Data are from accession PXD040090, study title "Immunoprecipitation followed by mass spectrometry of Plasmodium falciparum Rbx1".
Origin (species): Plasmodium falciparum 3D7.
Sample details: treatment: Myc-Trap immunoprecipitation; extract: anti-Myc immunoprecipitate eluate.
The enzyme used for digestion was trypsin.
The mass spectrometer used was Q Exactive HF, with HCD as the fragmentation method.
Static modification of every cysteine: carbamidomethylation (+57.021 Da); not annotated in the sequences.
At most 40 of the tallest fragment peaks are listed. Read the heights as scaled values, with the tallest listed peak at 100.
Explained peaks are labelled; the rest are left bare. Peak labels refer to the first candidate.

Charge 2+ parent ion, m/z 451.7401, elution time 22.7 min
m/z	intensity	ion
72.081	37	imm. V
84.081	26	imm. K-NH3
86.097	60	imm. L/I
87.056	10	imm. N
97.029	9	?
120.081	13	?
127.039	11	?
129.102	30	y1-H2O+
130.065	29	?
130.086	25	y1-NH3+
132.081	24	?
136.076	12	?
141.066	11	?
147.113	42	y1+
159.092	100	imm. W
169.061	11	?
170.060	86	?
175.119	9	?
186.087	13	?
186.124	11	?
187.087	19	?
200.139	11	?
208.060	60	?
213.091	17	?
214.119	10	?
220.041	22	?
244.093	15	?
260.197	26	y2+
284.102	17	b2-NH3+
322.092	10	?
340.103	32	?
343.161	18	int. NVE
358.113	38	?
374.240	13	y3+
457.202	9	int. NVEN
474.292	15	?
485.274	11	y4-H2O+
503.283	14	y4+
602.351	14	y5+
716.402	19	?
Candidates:
1. WNVENIK (99%)
Chemical formula: C41H63N11O12; Calculated monoisotopic mass: 901.4658 Da; Bond coverage: 5 of 6; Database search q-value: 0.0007; Protein match: isoleucine--tRNA ligase (PF3D7_1332900, Q8IDZ9); Position in protein: 444-450; Organism: Plasmodium falciparum; Order taken from the database: W1-N2